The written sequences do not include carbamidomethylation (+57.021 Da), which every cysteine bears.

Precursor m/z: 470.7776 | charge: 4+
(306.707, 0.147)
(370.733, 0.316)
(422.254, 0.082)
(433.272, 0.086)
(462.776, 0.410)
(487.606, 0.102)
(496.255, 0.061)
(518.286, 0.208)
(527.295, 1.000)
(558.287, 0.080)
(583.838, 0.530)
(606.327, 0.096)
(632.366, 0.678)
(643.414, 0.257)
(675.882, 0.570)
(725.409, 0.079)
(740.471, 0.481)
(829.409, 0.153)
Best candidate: VLGDVKQTEAVPPIASKK
Est. probability: 60%
Alternative assignments: none of these - 40%
Peak identities: y4 at 433.272, y6 at 643.414, y7 at 740.471, y7++ at 370.733

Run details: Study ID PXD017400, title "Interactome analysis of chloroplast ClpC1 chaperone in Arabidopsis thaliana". Organism: Arabidopsis thaliana. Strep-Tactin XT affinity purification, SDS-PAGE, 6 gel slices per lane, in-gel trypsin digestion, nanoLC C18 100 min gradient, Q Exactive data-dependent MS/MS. Recorded for this sample: material: rosette leaf, StrepTactin affinity eluate. Digestion enzyme: trypsin. Run on Q Exactive.